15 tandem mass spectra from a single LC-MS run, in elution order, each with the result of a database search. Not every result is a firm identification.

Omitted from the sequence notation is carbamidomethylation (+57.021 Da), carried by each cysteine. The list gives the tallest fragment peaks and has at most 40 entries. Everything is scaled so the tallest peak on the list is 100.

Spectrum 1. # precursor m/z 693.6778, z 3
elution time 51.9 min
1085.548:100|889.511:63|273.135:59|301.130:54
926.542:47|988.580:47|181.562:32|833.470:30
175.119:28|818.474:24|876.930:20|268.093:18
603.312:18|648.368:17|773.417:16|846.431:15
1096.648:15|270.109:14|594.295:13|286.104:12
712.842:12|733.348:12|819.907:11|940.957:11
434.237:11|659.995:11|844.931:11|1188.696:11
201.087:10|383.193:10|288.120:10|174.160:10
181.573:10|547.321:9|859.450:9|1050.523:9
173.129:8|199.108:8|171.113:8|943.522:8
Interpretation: TPQNTITMFRPDK(+42.01)NM(+15.99)AR (confidence 45%) or TPQNTITM(+15.99)FRPDK(+42.01)NMAR (confidence 45%)
Measured neutral mass: 2078.012 Da
Marked peaks, taking the likeliest candidate: 171.113 (a2) | 175.119 (y1) | 199.108 (b2) | 659.995 (y16^3) | 712.842 (y11^2) | 819.907 (y13^2) | 844.931 (y14-CH4SO^2) | 876.930 (y14^2) | 940.957 (y15^2)

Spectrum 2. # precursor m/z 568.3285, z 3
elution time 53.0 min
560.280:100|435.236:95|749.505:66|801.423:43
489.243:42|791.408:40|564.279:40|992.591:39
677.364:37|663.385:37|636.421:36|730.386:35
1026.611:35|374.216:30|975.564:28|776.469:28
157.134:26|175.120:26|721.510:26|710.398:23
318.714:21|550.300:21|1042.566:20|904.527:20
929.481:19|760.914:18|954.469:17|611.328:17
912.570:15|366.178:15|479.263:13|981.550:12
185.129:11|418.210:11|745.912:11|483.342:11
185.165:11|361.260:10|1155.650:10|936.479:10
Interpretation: IVRPK(+42.01)IYNLEPYR (confidence 99%)
Chemical formula: C80H127N21O20; Precursor mass error: +4.1 ppm; Measured neutral mass: 1701.964 Da
Marked peaks: 175.120 (y1) | 185.165 (a2) | 318.714 (b5^2) | 418.210 (y3-NH3) | 435.236 (y3) | 564.279 (y4) | 636.421 (b5) | 677.364 (y5) | 721.510 (a6) | 745.912 (y11^2) | 749.505 (b6) | 791.408 (y6) | 912.570 (b7) | 954.469 (y7) | 1026.611 (b8)

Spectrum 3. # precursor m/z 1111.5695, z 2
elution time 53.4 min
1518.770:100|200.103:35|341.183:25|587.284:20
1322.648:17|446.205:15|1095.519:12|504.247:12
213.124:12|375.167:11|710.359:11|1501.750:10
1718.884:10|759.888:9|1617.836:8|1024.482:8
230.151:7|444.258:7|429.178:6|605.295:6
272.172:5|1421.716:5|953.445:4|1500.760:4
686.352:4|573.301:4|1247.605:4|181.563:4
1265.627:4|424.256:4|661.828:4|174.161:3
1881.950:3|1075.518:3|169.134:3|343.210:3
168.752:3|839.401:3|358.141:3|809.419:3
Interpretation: (+42.01)-VAQYTVPVGK(+42.01)AANEHETAPR (confidence 99%)
Chemical formula: C97H152N28O32; Precursor mass error: +5.3 ppm; Measured neutral mass: 2221.124 Da
Marked peaks: 200.103 (int(AQ)) | 213.124 (b2) | 272.172 (y2) | 341.183 (b3) | 343.210 (y3) | 424.256 (int(PVGK(+42.01))) | 444.258 (y4) | 504.247 (b4) | 573.301 (y5) | 587.284 (b5-H2O) | 605.295 (b5) | 661.828 (y12^2) | 686.352 (b6-H2O) | 710.359 (y6) | 759.888 (y14^2) | 809.419 (y15^2) | 839.401 (y7) | 953.445 (y8) | 1024.482 (y9) | 1095.519 (y10) | 1247.605 (y11-H2O) | 1265.627 (y11) | 1322.648 (y12) | 1421.716 (y13) | 1500.760 (y14-H2O) | 1501.750 (y14-NH3) | 1518.770 (y14) | 1617.836 (y15) | 1718.884 (y16) | 1881.950 (y17)

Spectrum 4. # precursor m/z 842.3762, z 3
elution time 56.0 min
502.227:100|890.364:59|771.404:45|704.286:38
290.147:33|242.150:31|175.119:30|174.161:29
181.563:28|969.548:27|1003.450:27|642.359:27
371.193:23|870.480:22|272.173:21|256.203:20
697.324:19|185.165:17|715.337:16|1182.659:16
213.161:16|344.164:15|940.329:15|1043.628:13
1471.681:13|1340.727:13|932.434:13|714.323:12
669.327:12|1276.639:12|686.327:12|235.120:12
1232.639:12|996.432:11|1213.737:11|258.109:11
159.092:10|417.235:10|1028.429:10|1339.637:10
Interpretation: IQEVPHEGPM(+15.99)CDLLWSDPDDR (confidence 90%)
Chemical formula: C107H161N29O38S2; Precursor mass error: +2.7 ppm; Measured neutral mass: 2524.107 Da
Marked peaks: 159.092 (imm. W) | 175.119 (y1) | 235.120 (int(PH)) | 242.150 (b2) | 258.109 (int(QE)) | 290.147 (y2) | 371.193 (b3) | 502.227 (y4) | 704.286 (y6) | 890.364 (y7) | 996.432 (y17-CH4SO^2) | 1003.450 (y8) | 1028.429 (y17^2)

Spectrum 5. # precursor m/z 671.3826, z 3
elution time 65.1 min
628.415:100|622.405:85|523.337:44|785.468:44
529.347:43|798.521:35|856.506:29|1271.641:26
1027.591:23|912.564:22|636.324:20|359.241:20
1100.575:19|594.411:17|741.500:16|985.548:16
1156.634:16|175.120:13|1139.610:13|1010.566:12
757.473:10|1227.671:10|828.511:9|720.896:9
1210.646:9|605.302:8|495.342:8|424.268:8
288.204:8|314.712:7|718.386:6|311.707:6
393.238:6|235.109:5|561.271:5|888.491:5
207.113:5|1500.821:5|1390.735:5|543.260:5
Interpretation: RGPLVVYAEDNGIVK(+42.01)ALR (confidence 99%)
Chemical formula: C90H150N26O26; Precursor mass error: +2.2 ppm; Measured neutral mass: 2011.126 Da
Marked peaks: 175.120 (y1) | 207.113 (int(YA-CO)) | 235.109 (int(YA)) | 288.204 (y2) | 311.707 (b6^2) | 314.712 (y5^2) | 359.241 (y3) | 393.238 (b7^2) | 424.268 (b4) | 495.342 (a5) | 523.337 (b5) | 529.347 (y4) | 594.411 (a6) | 622.405 (b6) | 628.415 (y5) | 636.324 (b12^2) | 741.500 (y6) | 757.473 (a7) | 785.468 (b7) | 798.521 (y7) | 828.511 (a8) | 856.506 (b8) | 912.564 (y8) | 985.548 (b9) | 1010.566 (y9-NH3) | 1027.591 (y9) | 1100.575 (b10) | 1139.610 (y10-NH3) | 1156.634 (y10) | 1210.646 (y11-NH3) | 1227.671 (y11) | 1271.641 (b12) | 1390.735 (y12)

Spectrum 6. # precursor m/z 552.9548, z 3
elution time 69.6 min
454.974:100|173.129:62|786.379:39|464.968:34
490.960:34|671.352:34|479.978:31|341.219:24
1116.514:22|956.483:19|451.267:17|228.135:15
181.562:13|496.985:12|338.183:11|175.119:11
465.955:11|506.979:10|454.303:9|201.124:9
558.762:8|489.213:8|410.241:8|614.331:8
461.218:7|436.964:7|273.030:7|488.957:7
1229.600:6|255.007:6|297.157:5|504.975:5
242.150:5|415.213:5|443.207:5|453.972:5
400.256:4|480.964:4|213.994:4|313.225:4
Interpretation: SIGGLLCK(+42.01)DGYLYR (confidence 99%)
Chemical formula: C74H117N19O22S; Precursor mass error: +5.1 ppm; Measured neutral mass: 1655.843 Da
Marked peaks: 173.129 (a2) | 175.119 (y1) | 201.124 (b2) | 228.135 (int(IGG)) | 297.157 (b4-H2O) | 338.183 (y2) | 341.219 (int(IGGL)) | 410.241 (b5-H2O) | 451.267 (y3) | 558.762 (y8^2) | 614.331 (y4) | 671.352 (y5) | 786.379 (y6) | 956.483 (y7) | 1116.514 (y8) | 1229.600 (y9)

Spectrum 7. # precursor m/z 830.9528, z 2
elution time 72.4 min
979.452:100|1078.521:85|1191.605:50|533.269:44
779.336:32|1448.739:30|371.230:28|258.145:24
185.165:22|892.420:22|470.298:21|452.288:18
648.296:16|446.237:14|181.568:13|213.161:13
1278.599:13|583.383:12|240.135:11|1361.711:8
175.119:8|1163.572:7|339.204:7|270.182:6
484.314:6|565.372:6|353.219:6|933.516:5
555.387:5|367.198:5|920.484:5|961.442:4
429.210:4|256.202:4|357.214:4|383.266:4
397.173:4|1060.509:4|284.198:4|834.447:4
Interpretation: LVSK(+42.01)LVSLMDSPSSR (confidence 99%)
Chemical formula: C71H125N19O24S; Precursor mass error: +2.7 ppm; Measured neutral mass: 1659.891 Da
Marked peaks: 175.119 (y1) | 185.165 (a2) | 213.161 (b2) | 240.135 (int(SK(+42.01)-H2O)) | 256.202 (int(K(+42.01)L-CO)) | 258.145 (int(SK(+42.01))) | 284.198 (int(K(+42.01)L)) | 339.204 (int(VSK(+42.01)-H2O)) | 353.219 (int(SK(+42.01)L-H2O)) | 357.214 (int(VSK(+42.01))) | 371.230 (int(SK(+42.01)L)) | 383.266 (int(K(+42.01)LV)) | 429.210 (y4-NH3) | 446.237 (y4) | 452.288 (b4-H2O) | 470.298 (b4) | 533.269 (y5) | 555.387 (a5) | 565.372 (b5-H2O) | 583.383 (b5) | 648.296 (y6) | 779.336 (y7) | 892.420 (y8) | 961.442 (y9-H2O) | 979.452 (y9) | 1060.509 (y10-H2O) | 1078.521 (y10) | 1191.605 (y11) | 1361.711 (y12) | 1448.739 (y13)

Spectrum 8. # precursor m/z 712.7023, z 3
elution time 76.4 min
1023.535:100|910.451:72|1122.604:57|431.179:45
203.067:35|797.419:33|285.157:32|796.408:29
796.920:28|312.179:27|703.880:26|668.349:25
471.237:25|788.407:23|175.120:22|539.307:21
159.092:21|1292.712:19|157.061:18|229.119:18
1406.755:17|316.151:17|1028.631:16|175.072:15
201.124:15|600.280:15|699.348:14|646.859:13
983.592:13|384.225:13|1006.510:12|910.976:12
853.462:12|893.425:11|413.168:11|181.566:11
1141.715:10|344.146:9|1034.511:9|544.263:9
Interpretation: SDLDLWNK(+42.01)VLNQENIHR (confidence 99%)
Chemical formula: C93H146N28O30; Precursor mass error: +4.3 ppm; Measured neutral mass: 2135.085 Da
Marked peaks: 159.092 (imm. W) | 175.072 (a2) | 175.120 (y1) | 201.124 (int(DL-CO)) | 203.067 (b2) | 229.119 (int(DL)) | 285.157 (int(NK(+42.01))) | 312.179 (y2) | 316.151 (b3) | 344.146 (int(DLD)) | 384.225 (int(NK(+42.01)V)) | 413.168 (b4-H2O) | 431.179 (b4) | 471.237 (int(WNK(+42.01))) | 539.307 (y4) | 544.263 (b5) | 646.859 (y10^2) | 668.349 (y5) | 703.880 (y11^2) | 788.407 (y12-NH3^2) | 796.408 (y6) | 796.920 (y12^2) | 797.419 (y12^2 isotope) | 853.462 (y13^2) | 893.425 (y7-NH3) | 910.451 (y7) | 910.976 (y14^2) | 1006.510 (y8-NH3) | 1023.535 (y8) | 1122.604 (y9) | 1292.712 (y10) | 1406.755 (y11)

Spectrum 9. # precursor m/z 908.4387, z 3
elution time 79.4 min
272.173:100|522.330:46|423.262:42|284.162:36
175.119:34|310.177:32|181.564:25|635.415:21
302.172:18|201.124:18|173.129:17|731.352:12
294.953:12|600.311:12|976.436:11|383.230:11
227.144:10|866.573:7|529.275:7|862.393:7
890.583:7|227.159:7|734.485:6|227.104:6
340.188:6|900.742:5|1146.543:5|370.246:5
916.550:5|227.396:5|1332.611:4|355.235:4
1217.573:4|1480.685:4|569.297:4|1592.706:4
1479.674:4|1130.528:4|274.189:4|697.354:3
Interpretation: SLTVPELTQQM(+15.99)FDAK(+42.01)NMMAAADPR (confidence 99%)
Chemical formula: C115H187N31O39S3; Precursor mass error: +6.5 ppm; Measured neutral mass: 2722.294 Da
Marked peaks: 173.129 (a2) | 175.119 (y1) | 201.124 (b2) | 227.104 (int(PE)) | 272.173 (y2) | 284.162 (b3-H2O) | 302.172 (b3) | 340.188 (int(PEL)) | 383.230 (b4-H2O) | 529.275 (y5) | 569.297 (int(PELTQ)) | 600.311 (y6) | 697.354 (int(PELTQQ)) | 731.352 (y7) | 862.393 (y8) | 976.436 (y9) | 1146.543 (y10) | 1217.573 (y11) | 1332.611 (y12) | 1479.674 (y13) | 1480.685 (y13 isotope)

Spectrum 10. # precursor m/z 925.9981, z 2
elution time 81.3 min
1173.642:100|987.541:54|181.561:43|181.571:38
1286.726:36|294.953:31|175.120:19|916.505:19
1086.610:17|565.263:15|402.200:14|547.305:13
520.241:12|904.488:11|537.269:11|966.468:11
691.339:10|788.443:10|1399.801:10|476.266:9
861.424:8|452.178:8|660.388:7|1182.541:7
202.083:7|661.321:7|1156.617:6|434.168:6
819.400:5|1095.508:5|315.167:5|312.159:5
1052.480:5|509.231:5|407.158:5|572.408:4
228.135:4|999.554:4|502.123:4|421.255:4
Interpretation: YSSNLISVAQQIAMK(+42.01)R (confidence 99%)
Chemical formula: C80H135N23O25S; Precursor mass error: +5.2 ppm; Measured neutral mass: 1849.982 Da
Marked peaks: 175.120 (y1) | 202.083 (int(SN)) | 228.135 (int(NL)) | 315.167 (int(SNL)) | 402.200 (int(SSNL)) | 434.168 (b4-H2O) | 452.178 (b4) | 476.266 (y3) | 537.269 (a5) | 547.305 (y4) | 565.263 (b5) | 660.388 (y5) | 661.321 (b6-NH3) | 788.443 (y6) | 916.505 (y7) | 987.541 (y8) | 1086.610 (y9) | 1156.617 (y10-NH3) | 1173.642 (y10) | 1286.726 (y11) | 1399.801 (y12)
Likely interfering peptide: YYEFQNDELFELSEFQSTEAQR/3 at m/z 925.08, with 691.339 (y6) | 819.400 (y7) | 966.468 (y8) | 1095.508 (y9) | 1182.541 (y10)

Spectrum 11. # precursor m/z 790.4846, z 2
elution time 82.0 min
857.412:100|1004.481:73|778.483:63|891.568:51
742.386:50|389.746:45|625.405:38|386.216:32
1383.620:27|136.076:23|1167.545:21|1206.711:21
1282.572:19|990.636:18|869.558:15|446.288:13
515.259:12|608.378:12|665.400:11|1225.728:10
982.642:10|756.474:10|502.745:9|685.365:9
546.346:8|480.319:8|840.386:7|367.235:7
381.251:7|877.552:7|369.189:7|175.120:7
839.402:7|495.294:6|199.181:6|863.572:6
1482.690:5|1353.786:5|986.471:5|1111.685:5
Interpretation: LIQNEILNK(+42.01)LALR (confidence 90%)
Chemical formula: C71H126N20O20; Precursor mass error: +5.6 ppm; Measured neutral mass: 1578.955 Da
Marked peaks: 175.120 (y1) | 199.181 (a2) | 625.405 (y5-NH3) | 756.474 (y6) | 869.558 (y7) | 982.642 (y8) | 1111.685 (y9) | 1225.728 (y10) | 1353.786 (y11)

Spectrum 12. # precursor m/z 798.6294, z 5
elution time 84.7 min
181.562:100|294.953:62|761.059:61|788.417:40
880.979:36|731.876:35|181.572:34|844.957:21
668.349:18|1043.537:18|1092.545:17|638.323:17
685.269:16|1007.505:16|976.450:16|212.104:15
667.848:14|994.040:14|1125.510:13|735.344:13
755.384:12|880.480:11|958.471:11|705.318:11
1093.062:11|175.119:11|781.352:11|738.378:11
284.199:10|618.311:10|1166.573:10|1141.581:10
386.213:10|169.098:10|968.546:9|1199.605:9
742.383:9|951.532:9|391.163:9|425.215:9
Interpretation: SNIANEIK(+42.01)SIQGHVPGFAPNLAIIQVGNRPDSATYVR (confidence 90%)
Chemical formula: C176H282N52O54; Precursor mass error: +4.7 ppm; Measured neutral mass: 3988.111 Da
Marked peaks: 175.119 (y1) | 618.311 (y11^2) | 667.848 (y12^2) | 668.349 (b19^3) | 731.876 (y13^2) | 742.383 (b7) | 788.417 (y14^2) | 844.957 (y15^2) | 880.480 (y16^2) | 994.040 (y18^2)

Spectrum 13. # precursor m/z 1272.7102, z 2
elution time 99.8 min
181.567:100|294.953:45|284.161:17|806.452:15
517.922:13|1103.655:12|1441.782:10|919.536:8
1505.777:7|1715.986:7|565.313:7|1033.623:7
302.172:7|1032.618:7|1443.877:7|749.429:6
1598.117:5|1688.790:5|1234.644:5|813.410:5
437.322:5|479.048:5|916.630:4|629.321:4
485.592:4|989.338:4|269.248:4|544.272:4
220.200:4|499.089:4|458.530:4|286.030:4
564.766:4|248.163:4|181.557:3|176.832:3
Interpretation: STLIEPTSGNTGIGLALIGAIK(+42.01)GYR (confidence 90%)
Chemical formula: C113H190N30O36; Precursor mass error: +3.9 ppm; Measured neutral mass: 2543.406 Da
Marked peaks: 284.161 (b3-H2O) | 302.172 (b3) | 565.313 (y4) | 749.429 (y6) | 806.452 (y7) | 919.536 (y8) | 1032.618 (y9) | 1033.623 (y9 isotope) | 1103.655 (y10) | 1441.782 (b15) | 1443.877 (y14) | 1715.986 (y17)

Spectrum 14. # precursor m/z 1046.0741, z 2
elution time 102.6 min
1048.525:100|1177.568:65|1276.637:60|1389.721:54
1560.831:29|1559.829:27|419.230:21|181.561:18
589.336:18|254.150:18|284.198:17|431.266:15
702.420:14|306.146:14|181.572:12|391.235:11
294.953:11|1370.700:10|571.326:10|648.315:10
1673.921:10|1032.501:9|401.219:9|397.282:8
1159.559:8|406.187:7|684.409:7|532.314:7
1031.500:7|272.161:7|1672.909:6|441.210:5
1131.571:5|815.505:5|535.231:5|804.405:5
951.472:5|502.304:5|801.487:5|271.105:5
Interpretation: ISAFLK(+42.01)LVEPFGVLECAR (confidence 99%)
Chemical formula: C97H155N23O26S; Precursor mass error: +4.9 ppm; Measured neutral mass: 2090.134 Da
Marked peaks: 254.150 (b3-H2O) | 272.161 (b3) | 284.198 (int(LK(+42.01))) | 306.146 (int(SAF)) | 391.235 (a4) | 397.282 (int(LK(+42.01)L)) | 401.219 (b4-H2O) | 406.187 (y3) | 419.230 (b4) | 431.266 (int(FLK(+42.01))) | 502.304 (int(AFLK(+42.01))) | 532.314 (b5) | 535.231 (y4) | 648.315 (y5) | 684.409 (b6-H2O) | 702.420 (b6) | 804.405 (y7) | 815.505 (b7) | 951.472 (y8) | 1031.500 (y9-NH3) | 1048.525 (y9) | 1159.559 (y10-H2O) | 1177.568 (y10) | 1276.637 (y11) | 1389.721 (y12) | 1559.829 (y13) | 1560.831 (y13 isotope) | 1672.909 (y14) | 1673.921 (y14 isotope)

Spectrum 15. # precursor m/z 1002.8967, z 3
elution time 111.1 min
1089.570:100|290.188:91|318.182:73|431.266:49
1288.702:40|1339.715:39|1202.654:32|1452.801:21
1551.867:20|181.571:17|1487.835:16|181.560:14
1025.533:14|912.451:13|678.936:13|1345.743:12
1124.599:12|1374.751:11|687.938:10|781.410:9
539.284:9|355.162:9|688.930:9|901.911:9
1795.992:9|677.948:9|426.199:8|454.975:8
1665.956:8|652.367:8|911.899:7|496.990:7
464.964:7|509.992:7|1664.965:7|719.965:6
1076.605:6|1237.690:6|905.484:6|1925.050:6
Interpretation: K(+42.01)FLPAADALLEMIVLHLPSPVTAQAYR (confidence 90%)
Chemical formula: C140H224N34O37S; Precursor mass error: +9.0 ppm; Measured neutral mass: 3005.668 Da
Marked peaks: 290.188 (a2) | 318.182 (b2) | 355.162 (int(PAAD)) | 426.199 (int(PAADA)) | 431.266 (b3) | 539.284 (int(PAADAL)) | 905.484 (y8) | 1089.570 (y10) | 1202.654 (y11) | 1288.702 (y24^2) | 1339.715 (y12) | 1452.801 (y13) | 1551.867 (y14) | 1664.965 (y15) | 1665.956 (y15 isotope) | 1795.992 (y16) | 1925.050 (y17)

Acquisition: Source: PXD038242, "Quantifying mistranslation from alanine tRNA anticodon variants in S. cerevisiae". Sampled organism(s): Saccharomyces cerevisiae. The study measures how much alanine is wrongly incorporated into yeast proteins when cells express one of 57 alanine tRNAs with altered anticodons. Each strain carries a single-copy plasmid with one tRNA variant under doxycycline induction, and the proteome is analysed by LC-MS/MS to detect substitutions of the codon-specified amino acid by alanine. Bead-beating lysis, reduction/alkylation, LysC digestion (or Sulfo-NHS acetylation plus trypsin for Lys variants), C18 stage-tip desalting; C18 nanoLC 95-min gradient, Orbitrap Eclipse data-dependent HCD MS/MS. Cleaved with trypsin. Setup: Orbitrap Eclipse, HCD.